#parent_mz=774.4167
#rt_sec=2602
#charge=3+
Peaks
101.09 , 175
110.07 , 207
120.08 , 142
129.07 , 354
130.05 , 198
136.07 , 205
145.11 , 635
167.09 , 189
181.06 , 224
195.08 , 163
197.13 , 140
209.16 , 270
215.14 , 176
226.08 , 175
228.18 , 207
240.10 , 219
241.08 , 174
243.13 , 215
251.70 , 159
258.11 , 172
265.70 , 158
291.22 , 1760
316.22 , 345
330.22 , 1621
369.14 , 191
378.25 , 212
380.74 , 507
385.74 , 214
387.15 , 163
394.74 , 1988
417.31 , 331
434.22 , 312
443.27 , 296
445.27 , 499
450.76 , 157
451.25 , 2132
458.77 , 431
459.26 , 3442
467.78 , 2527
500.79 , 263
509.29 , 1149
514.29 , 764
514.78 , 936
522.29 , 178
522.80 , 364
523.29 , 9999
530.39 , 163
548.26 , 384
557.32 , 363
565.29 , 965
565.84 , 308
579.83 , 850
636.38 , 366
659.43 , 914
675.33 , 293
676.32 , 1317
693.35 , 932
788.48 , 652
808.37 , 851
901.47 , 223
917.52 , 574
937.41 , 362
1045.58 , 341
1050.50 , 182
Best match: [+144.1021]-K[+144.1021]LEEEQIILEDQNC[+57.0215]K[+144.1021] (firm, 99%)
Elemental formula: C91[13C]9H169N24[15N]3O33S
Precursor mass error: -1.2 ppm
Intensity explained: 77%
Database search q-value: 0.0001
Protein: Myosin-9 (MYH9, P35579)
Position in protein: 975-989
Taxon: Homo sapiens
Residues whose order the peaks leave open: none
Peak identities: 523.29: b6(2+); 459.26: b5(2+); 451.25: y2; 394.74: b4(2+); 291.22: y1; 330.22: b3(2+); 676.32: y4-17; 565.29: y3; 514.78: b6-17(2+); 693.35: y4; 659.43: b3; 808.37: y5; 579.83: b7(2+); 514.29: b6-18(2+); 788.48: b4; 145.11: whole tag; 917.52: b5; 548.26: y3-17; 636.38: b8(2+); 937.41: y6; 1045.58: b6; 417.31: b1; 434.22: y2-17; 675.33: y4-18; 209.16: b1(2+); 240.10: internal EQ-18; 243.13: internal LE; 385.74: b4-18(2+); 369.14: internal EEQ-18; 1050.50: y7; 215.14: internal LE-28; 258.11: internal EQ; 387.15: internal EEQ; 530.39: b2; 265.70: b2(2+)

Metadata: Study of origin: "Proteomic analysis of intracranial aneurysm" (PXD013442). Biological source: Homo sapiens. Sample details: material: brain vessel tissue; groups in itraq mix: control and three intracranial aneurysm subgroups (pooled). Digestion protease: trypsin. Data were collected with HCD fragmentation on LTQ Orbitrap.